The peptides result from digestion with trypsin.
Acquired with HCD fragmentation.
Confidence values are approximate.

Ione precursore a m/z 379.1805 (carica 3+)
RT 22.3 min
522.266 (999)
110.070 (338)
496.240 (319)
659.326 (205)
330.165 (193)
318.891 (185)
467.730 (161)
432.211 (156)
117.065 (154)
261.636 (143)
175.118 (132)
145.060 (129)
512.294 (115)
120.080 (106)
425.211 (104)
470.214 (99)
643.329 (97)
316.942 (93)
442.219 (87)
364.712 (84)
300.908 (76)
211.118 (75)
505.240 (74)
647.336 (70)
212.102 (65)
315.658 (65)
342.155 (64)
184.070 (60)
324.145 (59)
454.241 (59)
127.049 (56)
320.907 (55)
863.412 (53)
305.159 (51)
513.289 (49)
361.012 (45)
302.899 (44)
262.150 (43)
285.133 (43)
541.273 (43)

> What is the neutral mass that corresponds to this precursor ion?
1134.520 Da. Working: subtract the proton mass 1.00728 from the m/z, then multiply by 3.

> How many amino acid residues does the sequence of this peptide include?
11 residues in total.

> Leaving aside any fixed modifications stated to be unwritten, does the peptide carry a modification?
No, none.

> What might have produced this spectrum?
  GSGAGFHPYSR, 0.99

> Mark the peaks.
* 522.27 = y4
* 110.07 = immonium H
* 496.24 = y9++
* 659.33 = y5
* 330.17 = y5++
* 467.73 = y8++
* 432.21 = y7++
* 117.07 = a2
* 261.64 = y4++
* 175.12 = y1
* 145.06 = b2
* 120.08 = immonium F
* 425.21 = y3
* 505.24 = y4-NH3
* 342.16 = internal GFH
* 184.07 = b3-H2O
* 127.05 = b2-H2O
* 863.41 = y7
* 262.15 = y2
* 285.13 = internal FH

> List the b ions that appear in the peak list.
b2.

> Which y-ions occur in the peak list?
y1, y2, y3, y4, y5, y7, y8 and y9.